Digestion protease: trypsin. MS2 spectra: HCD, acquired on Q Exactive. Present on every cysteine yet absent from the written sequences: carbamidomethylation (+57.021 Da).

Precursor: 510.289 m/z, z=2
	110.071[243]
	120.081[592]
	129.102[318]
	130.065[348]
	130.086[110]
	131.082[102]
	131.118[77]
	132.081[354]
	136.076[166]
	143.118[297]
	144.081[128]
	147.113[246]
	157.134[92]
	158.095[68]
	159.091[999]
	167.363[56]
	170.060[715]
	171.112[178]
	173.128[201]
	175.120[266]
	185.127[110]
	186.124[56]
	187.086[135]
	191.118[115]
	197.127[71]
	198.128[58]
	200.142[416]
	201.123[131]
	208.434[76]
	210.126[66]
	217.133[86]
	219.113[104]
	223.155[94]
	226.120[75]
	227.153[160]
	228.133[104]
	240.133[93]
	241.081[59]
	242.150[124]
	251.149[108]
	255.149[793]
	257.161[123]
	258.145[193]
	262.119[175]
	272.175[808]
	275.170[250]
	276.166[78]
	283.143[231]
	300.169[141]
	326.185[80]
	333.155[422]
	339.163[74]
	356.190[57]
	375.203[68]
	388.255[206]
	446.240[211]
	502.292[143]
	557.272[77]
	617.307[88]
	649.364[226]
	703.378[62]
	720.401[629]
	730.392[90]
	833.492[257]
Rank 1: WLAFNLQK
Confidence: weak, 50%
Competing matches: WLAFNIQK (weak, 50%)
The I/L forms fit the peaks equally well.
Observed mass: 1018.563 Da
Fragment ions for the leading candidate: 147.113 (y1) | 275.170 (y2) | 388.255 (y3) | 502.292 (y4) | 649.364 (y5) | 720.401 (y6) | 833.492 (y7) | 300.169 (b2) | 129.102 (y1-H2O) | 130.086 (y1-NH3) | 257.161 (y2-H2O) | 258.145 (y2-NH3) | 703.378 (y6-NH3) | 272.175 (a2) | 333.155 (internal AFN) | 356.190 (internal NLQ) | 375.203 (internal FNL) | 446.240 (internal LAFN) | 120.081 (immonium F) | 159.091 (immonium W)